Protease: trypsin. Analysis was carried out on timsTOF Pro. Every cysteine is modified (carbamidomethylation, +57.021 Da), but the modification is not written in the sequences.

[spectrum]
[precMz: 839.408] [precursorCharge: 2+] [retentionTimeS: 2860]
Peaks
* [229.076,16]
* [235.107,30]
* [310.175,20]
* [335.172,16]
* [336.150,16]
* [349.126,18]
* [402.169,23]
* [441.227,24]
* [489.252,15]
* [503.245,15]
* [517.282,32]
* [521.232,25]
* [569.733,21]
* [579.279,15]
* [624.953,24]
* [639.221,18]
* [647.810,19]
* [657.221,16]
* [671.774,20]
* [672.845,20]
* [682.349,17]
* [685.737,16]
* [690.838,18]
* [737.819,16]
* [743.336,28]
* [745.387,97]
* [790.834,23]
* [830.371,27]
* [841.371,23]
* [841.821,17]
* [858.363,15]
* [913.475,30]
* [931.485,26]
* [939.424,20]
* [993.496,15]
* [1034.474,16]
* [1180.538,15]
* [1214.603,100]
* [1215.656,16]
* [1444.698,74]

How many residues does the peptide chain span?
15 amino acid residues.

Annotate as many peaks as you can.
y4	517.282
y6	745.387
y8	931.485
y11	1214.603
b2	235.107
b3	336.150
b5	521.232
y8-H2O	913.475

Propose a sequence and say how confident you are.
YATQGPESVEVCPLK, secure, 99%

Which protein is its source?
Transporter (LOC113118739, A0A6P6REQ3, Carassius auratus), residues 605 to 619.